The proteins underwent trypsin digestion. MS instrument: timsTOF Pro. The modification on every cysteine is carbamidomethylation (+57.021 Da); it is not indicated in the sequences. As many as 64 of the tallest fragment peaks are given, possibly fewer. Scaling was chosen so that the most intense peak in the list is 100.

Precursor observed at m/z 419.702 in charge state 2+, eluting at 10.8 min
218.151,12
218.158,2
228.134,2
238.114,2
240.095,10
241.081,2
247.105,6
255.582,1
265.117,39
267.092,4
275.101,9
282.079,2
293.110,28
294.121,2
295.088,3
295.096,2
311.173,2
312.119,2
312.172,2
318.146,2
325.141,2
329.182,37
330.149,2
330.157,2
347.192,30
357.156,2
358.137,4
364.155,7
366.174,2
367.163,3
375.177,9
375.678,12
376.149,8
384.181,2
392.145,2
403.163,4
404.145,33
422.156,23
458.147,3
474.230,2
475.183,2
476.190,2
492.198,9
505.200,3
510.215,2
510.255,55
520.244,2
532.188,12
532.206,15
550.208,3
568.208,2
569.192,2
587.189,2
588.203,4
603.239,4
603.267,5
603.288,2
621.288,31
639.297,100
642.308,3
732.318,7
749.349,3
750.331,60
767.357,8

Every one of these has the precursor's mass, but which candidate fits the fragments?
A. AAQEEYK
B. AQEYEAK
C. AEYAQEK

Candidate B. The b and y ion matches total 2 for A, 6 for B and 3 for C.

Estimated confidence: high
Fragment annotation:
y2+: 218.151
y3+: 347.192
y4+: 510.255
y5+: 639.297
y6+: 767.357
y6++: 384.181
y3-H2O+: 329.182
y5-H2O+: 621.288
y6-H2O+: 749.349
y6-NH3+: 750.331
y6-H2O++: 375.177
b3-NH3+: 312.119
b4-NH3+: 475.183
b5-H2O+: 603.239
internal-EY-CO: 265.117
internal-EY-H2O: 275.101
internal-EY: 293.110
internal-EYE-H2O: 404.145
internal-EYE: 422.156